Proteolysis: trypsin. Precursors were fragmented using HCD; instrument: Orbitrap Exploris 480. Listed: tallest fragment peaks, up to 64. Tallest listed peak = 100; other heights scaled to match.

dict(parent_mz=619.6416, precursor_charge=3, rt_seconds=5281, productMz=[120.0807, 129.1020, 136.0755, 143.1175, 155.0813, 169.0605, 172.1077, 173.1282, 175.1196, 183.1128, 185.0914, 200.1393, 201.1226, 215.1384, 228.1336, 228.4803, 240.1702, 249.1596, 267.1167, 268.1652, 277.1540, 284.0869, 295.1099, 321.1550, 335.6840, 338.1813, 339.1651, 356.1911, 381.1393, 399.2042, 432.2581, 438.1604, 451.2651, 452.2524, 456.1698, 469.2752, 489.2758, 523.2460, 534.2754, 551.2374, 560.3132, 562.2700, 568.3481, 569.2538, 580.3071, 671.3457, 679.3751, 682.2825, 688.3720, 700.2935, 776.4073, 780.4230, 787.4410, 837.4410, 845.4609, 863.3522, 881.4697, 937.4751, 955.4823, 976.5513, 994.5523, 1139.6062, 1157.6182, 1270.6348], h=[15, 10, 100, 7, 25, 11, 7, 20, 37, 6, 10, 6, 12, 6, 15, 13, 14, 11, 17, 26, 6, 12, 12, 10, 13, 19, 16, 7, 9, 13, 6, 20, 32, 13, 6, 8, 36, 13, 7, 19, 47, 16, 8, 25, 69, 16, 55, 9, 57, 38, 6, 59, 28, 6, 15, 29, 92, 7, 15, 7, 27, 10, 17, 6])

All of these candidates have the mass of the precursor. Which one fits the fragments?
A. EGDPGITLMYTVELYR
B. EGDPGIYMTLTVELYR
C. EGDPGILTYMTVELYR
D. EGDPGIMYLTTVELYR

Best fit: D
Matched ions (b and y): 8 for A, 10 for B, 8 for C and 13 for D.

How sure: 0.99
Fragment matches:
Imm-Y	136.0755
int PG	155.0813
b2-18	169.0605
int TV-28	173.1282
y1	175.1196
int TV-18	183.1128
int TV	201.1226
int LT	215.1384
int YL-28	249.1596
int MY-28	267.1167
int PGI	268.1652
int YL	277.1540
b3-18	284.0869
int MY	295.1099
y2-17	321.1550
y2	338.1813
b4-18	381.1393
int PGIM	399.2042
b5-18	438.1604
y3	451.2651
b5	456.1698
int PGIMY	562.2700
b6	569.2538
y4	580.3071
y5	679.3751
b7-18	682.2825
b7	700.2935
y6	780.4230
b8	863.3522
y7	881.4697
y8-18	976.5513
y8	994.5523
y9-18	1139.6062
y9	1157.6182
y10-18	1270.6348